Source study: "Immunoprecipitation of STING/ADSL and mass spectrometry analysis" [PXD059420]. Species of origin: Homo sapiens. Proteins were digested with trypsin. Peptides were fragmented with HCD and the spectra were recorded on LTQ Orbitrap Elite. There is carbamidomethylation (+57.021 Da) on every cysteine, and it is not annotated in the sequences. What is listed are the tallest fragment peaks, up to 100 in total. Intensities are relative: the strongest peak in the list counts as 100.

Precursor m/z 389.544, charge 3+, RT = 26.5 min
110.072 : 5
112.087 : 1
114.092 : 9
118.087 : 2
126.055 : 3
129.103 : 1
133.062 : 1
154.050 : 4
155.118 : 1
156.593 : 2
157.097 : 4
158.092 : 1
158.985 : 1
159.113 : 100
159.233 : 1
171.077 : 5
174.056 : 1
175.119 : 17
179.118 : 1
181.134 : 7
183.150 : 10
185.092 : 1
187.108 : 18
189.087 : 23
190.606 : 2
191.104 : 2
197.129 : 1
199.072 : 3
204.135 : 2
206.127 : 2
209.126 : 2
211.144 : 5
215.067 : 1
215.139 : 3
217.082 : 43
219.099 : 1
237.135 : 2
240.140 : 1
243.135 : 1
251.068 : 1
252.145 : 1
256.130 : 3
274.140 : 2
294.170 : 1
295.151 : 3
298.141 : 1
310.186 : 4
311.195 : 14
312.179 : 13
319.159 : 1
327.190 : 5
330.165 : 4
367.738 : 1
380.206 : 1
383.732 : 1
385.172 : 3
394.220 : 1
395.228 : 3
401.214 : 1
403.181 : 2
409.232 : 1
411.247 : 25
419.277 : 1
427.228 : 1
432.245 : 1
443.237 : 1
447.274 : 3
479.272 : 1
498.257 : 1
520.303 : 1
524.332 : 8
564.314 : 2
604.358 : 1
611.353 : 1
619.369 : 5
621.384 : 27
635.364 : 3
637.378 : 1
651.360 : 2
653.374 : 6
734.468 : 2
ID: DTVSIIPEHR
Estimated confidence: 95%
Modifications: none; Formula: C50H83N15O17; Calculated monoisotopic mass: 1165.6091 Da; Share of listed intensity explained: 26%; Cleavages seen: 5 of 9; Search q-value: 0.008; Source protein: Cell adhesion molecule DSCAML1 (DSCAML1, Q8TD84); Species: Homo sapiens; Order not shown by the fragments: D1-T2, V3-S4, I6-E8
Peak identities:
217.082 b2
189.087 a2
175.119 y1
312.179 y2
110.072 imm(H)
295.151 y2-NH3
385.172 b4-H2O
199.072 b2-H2O
156.593 y2++
651.360 y5
403.181 b4
158.092 y1-NH3
498.257 b5-H2O
112.087 imm(R-NH3)
294.170 y2-H2O
298.141 b3-H2O